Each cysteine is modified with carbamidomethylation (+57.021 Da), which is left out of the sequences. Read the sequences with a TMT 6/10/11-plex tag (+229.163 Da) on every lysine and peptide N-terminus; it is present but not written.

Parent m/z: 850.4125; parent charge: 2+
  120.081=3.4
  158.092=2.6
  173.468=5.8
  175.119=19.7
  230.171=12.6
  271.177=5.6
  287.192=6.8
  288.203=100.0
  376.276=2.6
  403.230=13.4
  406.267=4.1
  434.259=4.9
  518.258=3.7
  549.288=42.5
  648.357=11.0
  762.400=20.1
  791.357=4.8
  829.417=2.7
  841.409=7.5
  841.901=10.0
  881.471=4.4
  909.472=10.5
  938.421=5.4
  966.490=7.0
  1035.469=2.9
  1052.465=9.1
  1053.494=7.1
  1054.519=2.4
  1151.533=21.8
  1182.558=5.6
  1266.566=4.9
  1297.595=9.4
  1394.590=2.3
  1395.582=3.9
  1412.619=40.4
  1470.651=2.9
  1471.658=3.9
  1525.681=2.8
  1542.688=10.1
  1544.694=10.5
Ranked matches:
- GFDVNFGSEDDIR: firm, 99%
Formula: C71[13C]4H111N18[15N]O26
Mass error: +3.1 ppm
Cleavages seen: 11 of 12
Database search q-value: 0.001
Assignments:
  120.081=3.4 "immonium F"
  158.092=2.6 "y1-NH3"
  173.468=5.8 "?"
  175.119=19.7 "y1"
  230.171=12.6 "whole tag"
  271.177=5.6 "y2-NH3"
  287.192=6.8 "b1"
  288.203=100.0 "y2"
  376.276=2.6 "?"
  403.230=13.4 "y3"
  406.267=4.1 "a2"
  434.259=4.9 "b2"
  518.258=3.7 "y4"
  549.288=42.5 "b3"
  648.357=11.0 "b4"
  762.400=20.1 "b5"
  791.357=4.8 "y7"
  829.417=2.7 "?"
  841.409=7.5 "prec-H2O++"
  841.901=10.0 "prec-NH3++"
  881.471=4.4 "a6"
  909.472=10.5 "b6"
  938.421=5.4 "y8"
  966.490=7.0 "b7"
  1035.469=2.9 "?"
  1052.465=9.1 "y9"
  1053.494=7.1 "?"
  1054.519=2.4 "?"
  1151.533=21.8 "y10"
  1182.558=5.6 "b9"
  1266.566=4.9 "y11"
  1297.595=9.4 "b10"
  1394.590=2.3 "?"
  1395.582=3.9 "b11-NH3"
  1412.619=40.4 "b11"
  1470.651=2.9 "?"
  1471.658=3.9 "?"
  1525.681=2.8 "?"
  1542.688=10.1 "?"
  1544.694=10.5 "?"

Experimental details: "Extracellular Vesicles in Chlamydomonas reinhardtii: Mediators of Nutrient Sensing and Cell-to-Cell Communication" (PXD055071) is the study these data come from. The sample was taken from Chlamydomonas reinhardtii. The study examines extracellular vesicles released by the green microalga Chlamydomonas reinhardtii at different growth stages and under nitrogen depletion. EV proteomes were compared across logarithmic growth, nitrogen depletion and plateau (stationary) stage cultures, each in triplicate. Conditions of this sample: material: extracellular vesicles from culture medium. Protein digestion was performed with trypsin. Fragmentation by HCD; spectra measured on Orbitrap Fusion.